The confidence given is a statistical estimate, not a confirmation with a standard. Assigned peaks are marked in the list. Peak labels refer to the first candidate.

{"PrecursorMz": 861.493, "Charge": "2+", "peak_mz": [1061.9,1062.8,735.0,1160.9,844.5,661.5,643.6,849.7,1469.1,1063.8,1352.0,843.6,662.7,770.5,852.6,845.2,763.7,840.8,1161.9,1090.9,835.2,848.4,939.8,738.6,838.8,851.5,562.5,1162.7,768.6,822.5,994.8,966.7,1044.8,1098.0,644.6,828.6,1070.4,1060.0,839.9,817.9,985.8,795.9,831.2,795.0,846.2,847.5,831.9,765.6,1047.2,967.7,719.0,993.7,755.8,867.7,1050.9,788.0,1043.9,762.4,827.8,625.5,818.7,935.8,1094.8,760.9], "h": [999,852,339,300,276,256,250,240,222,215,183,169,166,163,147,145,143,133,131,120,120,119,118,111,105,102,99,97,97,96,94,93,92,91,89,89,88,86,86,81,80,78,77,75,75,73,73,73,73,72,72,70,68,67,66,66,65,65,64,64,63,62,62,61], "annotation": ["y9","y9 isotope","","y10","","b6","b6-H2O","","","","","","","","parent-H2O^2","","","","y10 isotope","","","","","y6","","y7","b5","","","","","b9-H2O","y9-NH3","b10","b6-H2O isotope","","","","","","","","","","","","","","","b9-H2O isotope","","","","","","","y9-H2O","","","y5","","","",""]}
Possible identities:
- ALTYLVPLLLETM[Oxidation]TK: fairly confident, 90%
Modified residues: oxidation on M13; Elemental formula: C80H136N16O23S; Calculated mass: 1720.9685 Da; Intensity explained: 42%; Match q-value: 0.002; Measured neutral mass: 1720.971 Da; Residues whose order the peaks leave open: A1-L5, P7-L8, E11-K15

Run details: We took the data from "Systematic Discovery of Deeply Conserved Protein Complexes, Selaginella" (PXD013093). Taxonomy: Selaginella moellendorffii. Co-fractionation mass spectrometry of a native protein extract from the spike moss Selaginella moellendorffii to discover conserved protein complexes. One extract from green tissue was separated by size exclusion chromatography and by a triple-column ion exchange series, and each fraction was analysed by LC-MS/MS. Experimental condition: run type: fraction series; material: green tissue; extract: native protein extract, size exclusion chromatography; fraction: SEC fraction 12. Proteins were proteolysed with trypsin. The spectra were recorded on Orbitrap Fusion Lumos. The fragment scans are low resolution (about ±0.5 m/z).